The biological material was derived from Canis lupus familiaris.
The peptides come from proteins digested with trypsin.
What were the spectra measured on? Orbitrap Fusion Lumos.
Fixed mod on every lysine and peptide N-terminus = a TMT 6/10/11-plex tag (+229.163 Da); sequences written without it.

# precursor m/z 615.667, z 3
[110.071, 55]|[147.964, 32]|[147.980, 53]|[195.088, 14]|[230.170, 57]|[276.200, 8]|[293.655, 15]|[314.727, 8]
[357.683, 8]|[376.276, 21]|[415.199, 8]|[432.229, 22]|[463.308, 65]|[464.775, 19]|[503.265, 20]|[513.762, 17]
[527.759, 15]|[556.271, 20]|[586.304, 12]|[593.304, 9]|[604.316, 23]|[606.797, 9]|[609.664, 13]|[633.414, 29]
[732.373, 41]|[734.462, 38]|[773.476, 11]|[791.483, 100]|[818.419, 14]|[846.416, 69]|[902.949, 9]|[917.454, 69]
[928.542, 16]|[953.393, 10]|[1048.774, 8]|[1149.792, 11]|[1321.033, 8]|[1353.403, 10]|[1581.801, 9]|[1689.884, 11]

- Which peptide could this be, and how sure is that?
  SDATQNAHGTGISK
Est. probability: 0.99

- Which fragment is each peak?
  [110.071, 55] immonium H|[147.964, 32] unknown|[147.980, 53] unknown|[195.088, 14] internal HG|[230.170, 57] whole tag|[276.200, 8] unknown|[293.655, 15] unknown|[314.727, 8] unknown
[357.683, 8] unknown|[376.276, 21] y1|[415.199, 8] unknown|[432.229, 22] b2|[463.308, 65] y2|[464.775, 19] y7^2|[503.265, 20] b3|[513.762, 17] unknown
[527.759, 15] b8^2|[556.271, 20] b9^2|[586.304, 12] b4-H2O|[593.304, 9] unknown|[604.316, 23] b4|[606.797, 9] b10^2|[609.664, 13] precursor-H2O^3|[633.414, 29] y4
[732.373, 41] b5|[734.462, 38] y5|[773.476, 11] y6-H2O|[791.483, 100] y6|[818.419, 14] a6|[846.416, 69] b6|[902.949, 9] unknown|[917.454, 69] b7
[928.542, 16] y7|[953.393, 10] unknown|[1048.774, 8] unknown|[1149.792, 11] unknown|[1321.033, 8] unknown|[1353.403, 10] unknown|[1581.801, 9] unknown|[1689.884, 11] unknown

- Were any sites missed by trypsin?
  The peptide contains none.

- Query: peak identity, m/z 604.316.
  m/z 604.316 is assigned as b4, that is, the first 4 residues (SDAT), charge 1+.